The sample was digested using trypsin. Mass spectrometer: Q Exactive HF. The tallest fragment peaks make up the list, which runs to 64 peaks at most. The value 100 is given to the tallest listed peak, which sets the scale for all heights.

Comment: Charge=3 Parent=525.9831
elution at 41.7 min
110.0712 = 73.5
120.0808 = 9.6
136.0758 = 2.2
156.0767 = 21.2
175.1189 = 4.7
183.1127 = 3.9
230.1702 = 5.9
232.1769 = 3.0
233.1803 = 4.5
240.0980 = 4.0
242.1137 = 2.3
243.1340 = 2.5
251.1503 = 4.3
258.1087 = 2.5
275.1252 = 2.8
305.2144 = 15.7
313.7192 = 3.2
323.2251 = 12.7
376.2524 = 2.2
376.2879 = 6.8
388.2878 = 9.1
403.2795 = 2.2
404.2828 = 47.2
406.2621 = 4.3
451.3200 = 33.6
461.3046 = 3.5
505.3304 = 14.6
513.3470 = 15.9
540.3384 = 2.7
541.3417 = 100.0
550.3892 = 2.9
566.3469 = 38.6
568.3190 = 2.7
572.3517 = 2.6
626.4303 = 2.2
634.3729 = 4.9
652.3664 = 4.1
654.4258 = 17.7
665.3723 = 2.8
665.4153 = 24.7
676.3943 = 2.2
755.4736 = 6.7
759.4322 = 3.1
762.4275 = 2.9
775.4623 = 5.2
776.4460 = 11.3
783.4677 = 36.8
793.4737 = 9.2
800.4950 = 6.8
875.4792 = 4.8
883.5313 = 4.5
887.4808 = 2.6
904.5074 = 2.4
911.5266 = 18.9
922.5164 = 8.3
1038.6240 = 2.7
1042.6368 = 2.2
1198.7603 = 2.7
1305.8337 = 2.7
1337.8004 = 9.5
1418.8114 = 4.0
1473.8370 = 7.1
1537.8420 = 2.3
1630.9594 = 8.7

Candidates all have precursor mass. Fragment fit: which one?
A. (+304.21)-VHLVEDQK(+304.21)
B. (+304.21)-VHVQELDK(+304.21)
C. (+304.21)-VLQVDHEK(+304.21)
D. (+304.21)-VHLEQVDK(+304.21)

(+304.21)-VHLEQVDK(+304.21), option D.

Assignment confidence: firm
Fragment annotation:
110.0712: H immonium
240.0980: internal EQ-H2O
243.1340: internal LE
251.1503: internal HL
258.1087: internal EQ
305.2144: whole tag
376.2879: a1
404.2828: b1
451.3200: y1
513.3470: a2
541.3417: b2
566.3469: y2
626.4303: a3
654.4258: b3
665.4153: y3
755.4736: a4
775.4623: y4-H2O
776.4460: y4-NH3
783.4677: b4
793.4737: y4
883.5313: a5
904.5074: y5-H2O
911.5266: b5
922.5164: y5